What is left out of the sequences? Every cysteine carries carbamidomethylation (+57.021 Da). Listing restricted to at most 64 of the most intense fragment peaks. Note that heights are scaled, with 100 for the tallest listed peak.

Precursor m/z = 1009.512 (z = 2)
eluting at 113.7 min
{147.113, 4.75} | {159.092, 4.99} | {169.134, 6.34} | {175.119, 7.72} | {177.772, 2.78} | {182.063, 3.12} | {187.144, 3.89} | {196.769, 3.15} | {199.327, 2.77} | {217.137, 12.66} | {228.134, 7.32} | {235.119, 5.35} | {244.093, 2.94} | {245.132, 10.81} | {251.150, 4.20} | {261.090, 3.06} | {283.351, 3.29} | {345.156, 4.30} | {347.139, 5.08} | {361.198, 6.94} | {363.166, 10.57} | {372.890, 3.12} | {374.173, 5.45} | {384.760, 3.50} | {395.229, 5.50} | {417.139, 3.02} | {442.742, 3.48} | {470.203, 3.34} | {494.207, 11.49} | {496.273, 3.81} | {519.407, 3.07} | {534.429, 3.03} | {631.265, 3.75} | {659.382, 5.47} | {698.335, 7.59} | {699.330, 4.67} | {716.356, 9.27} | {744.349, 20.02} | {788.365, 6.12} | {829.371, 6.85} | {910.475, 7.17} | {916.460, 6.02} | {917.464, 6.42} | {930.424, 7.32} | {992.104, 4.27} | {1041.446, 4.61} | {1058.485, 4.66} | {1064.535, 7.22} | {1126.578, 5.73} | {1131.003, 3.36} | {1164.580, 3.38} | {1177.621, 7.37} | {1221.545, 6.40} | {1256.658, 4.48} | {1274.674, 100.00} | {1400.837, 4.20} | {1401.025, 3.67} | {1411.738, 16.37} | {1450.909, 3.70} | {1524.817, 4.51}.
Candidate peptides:
1. FSQMLHPIFEEASNIVR, 99%
Formula: C91H140N24O26S
Explained intensity: 59%
Bonds covered: 9 of 16
Source protein: Endoplasmic reticulum protein 44 (erp44, A0A8P4G6L3)
Organism: Dicentrarchus labrax
Precursor neutral mass: 2017.009 Da
Residues the ladder does not order: F1-Q3, A12-V16
Matched peaks:
* 175.119 = y1
* 217.137 = int(ML-CO)
* 228.134 = int(NI)
* 235.119 = int(HP)
* 245.132 = int(ML)
* 251.150 = int(LH)
* 345.156 = b3-H2O
* 347.139 = int(SQM)
* 363.166 = b3
* 494.207 = b4
* 659.382 = y6
* 716.356 = a6
* 744.349 = b6
* 917.464 = y8
* 1064.535 = y9
* 1177.621 = y10
* 1256.658 = y11-H2O
* 1274.674 = y11
* 1411.738 = y12
* 1524.817 = y13

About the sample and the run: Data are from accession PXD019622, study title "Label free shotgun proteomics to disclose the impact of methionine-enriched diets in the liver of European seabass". Taxonomy: Dicentrarchus labrax. Recorded for this sample: material: liver; time: 85 days of feeding. Enzymatic digestion was performed using trypsin. Source instrument: Q Exactive.